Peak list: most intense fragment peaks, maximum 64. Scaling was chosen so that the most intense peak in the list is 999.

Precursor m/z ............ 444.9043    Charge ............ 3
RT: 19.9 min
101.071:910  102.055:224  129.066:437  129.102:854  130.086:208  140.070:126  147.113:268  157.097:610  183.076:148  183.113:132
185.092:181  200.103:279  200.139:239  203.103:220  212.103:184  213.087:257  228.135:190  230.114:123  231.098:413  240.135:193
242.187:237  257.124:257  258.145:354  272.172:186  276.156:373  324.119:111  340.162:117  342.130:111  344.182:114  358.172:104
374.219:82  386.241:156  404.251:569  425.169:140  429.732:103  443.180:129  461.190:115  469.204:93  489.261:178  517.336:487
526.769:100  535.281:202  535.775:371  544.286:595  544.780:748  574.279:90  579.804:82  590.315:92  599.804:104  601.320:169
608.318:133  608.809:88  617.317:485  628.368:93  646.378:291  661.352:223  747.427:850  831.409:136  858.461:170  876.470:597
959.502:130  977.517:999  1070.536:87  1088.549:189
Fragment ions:
m/z 977.517: y_8
m/z 101.071: immonium Q
m/z 129.102: a_2
m/z 747.427: y_6
m/z 544.780: y_9-17^2
m/z 157.097: b_2
m/z 876.470: y_7
m/z 544.286: y_9-18^2
m/z 404.251: y_3
m/z 517.336: y_4
m/z 617.317: y_11^2
m/z 129.066: int. GA
m/z 231.098: int. TE
m/z 276.156: y_2
m/z 258.145: y_2-18
m/z 646.378: y_5
m/z 200.103: int. AQ
m/z 147.113: y_1
m/z 213.087: int. TE-18
m/z 257.124: int. GAQ
m/z 200.139: a_3
m/z 242.187: int. LK
m/z 102.055: immonium E
m/z 203.103: int. TE-28
m/z 130.086: y_1-17
m/z 228.135: b_3
m/z 1088.549: y_9-17
m/z 212.103: int. QT-18
m/z 489.261: y_8^2
m/z 858.461: y_7-18
m/z 386.241: y_3-18
m/z 608.318: y_11-18^2
m/z 959.502: y_8-18
m/z 230.114: int. QT
m/z 461.190: int. TETE
m/z 344.182: int. TEL
m/z 358.172: int. GAQT
m/z 429.732: y_7-18^2
m/z 628.368: y_5-18
m/z 608.809: y_11-17^2
m/z 374.219: y_6^2
m/z 579.804: y_10-18^2
Peptide matches:
1. VGAQTETELKEK (confidence 99%)
Mods: none
Molecular formula: C56H97N15O22
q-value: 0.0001
Peptide ends: one end was not made by the enzyme
Order not shown by the fragments: none

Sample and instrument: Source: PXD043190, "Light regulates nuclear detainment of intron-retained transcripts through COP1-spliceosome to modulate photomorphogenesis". The origin of the sample is Arabidopsis thaliana. The sample: genotype: DCS1 overexpression (YFP tag); treatment: immunoprecipitation bait DCS1 (YFP tag). Proteins were digested with trypsin. Spectra from Orbitrap Fusion, fragmentation method HCD.